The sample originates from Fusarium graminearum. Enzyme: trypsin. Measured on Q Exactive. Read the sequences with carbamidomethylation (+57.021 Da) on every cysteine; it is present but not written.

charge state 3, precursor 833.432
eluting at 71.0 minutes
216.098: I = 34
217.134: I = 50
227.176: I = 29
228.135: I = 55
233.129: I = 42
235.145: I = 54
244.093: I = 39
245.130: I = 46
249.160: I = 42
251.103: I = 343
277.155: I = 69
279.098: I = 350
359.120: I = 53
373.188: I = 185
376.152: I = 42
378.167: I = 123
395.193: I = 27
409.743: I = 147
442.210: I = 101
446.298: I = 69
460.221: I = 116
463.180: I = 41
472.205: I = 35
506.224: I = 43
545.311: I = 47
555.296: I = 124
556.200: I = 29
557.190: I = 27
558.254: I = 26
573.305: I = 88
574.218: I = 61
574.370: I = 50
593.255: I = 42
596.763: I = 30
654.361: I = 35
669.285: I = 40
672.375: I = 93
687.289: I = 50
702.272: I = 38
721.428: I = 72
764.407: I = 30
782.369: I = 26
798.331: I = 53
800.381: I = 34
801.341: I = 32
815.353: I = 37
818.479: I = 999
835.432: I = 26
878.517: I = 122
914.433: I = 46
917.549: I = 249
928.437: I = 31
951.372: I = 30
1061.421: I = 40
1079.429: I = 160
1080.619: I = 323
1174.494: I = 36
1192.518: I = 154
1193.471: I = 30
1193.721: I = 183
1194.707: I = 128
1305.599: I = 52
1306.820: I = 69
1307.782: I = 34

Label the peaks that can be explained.
818.479  y(7)
279.098  b(2)
251.103  a(2)
1080.619  y(9)
917.549  y(8)
373.188  internal PFQ
1079.429  b(10)
1192.518  b(11)
409.743  y(7) 2+
378.167  b(3)
460.221  internal PFQS
672.375  internal PFQSIV
573.305  internal PFQSI
721.428  y(6)
277.155  internal LY
446.298  y(4)
228.135  internal VQ
359.120  internal DDQ
1305.599  b(12)
217.134  internal PF-CO
245.130  internal PF
506.224  b(4)
593.255  b(5)
249.160  internal LY-CO
1061.421  b(10)-H2O
244.093  internal DQ
1174.494  b(11)-H2O
472.205  internal DDQL
216.098  internal QS
951.372  b(9)
227.176  internal LL

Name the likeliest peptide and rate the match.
{"DYVQSGADDQLLLYVPFQSIVK": 0.99}

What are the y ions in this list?
y4, y6, y7, y8 and y9.

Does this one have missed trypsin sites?
No missed cleavages.